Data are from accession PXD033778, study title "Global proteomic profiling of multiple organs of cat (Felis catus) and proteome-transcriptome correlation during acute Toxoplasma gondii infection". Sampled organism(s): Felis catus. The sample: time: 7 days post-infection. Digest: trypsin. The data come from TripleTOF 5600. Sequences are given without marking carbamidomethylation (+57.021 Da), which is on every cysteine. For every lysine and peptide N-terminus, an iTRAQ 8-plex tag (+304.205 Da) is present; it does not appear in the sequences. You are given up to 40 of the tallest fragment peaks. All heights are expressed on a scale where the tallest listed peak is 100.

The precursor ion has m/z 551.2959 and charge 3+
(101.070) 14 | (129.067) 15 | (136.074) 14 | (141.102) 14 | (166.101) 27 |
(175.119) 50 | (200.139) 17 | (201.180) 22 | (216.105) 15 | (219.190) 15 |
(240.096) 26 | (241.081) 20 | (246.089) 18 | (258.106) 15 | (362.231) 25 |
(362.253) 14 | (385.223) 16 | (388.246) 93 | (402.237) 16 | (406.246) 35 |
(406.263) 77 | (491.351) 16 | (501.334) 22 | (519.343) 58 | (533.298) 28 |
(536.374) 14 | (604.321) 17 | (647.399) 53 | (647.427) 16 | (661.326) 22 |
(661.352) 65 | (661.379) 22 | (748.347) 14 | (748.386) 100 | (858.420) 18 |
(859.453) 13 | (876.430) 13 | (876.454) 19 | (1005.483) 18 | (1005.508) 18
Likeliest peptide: TLQEQSGAMNIR
Conf.: secure
Elemental formula: C61[13C]7H118N21[15N]O23S | Monoisotopic mass: 1650.8666 Da | Mass error: -0.4 ppm | Share of listed intensity explained: 52% | Source protein: Vacuolar protein sorting-associated protein 52 homolog (VPS52, M3W1E1) | Residues whose order the peaks leave open: A8-I11
Ions assigned:
m/z 175.119: y1
m/z 604.321: y5
m/z 661.352: y6
m/z 748.386: y7
m/z 876.430: y8
m/z 1005.483: y9
m/z 406.263: b1
m/z 519.343: b2
m/z 647.399: b3
m/z 385.223: y3-NH3
m/z 858.420: y8-H2O
m/z 501.334: b2-H2O
m/z 491.351: a2
m/z 129.067: GA internal
m/z 246.089: MN internal
m/z 101.070: imm. Q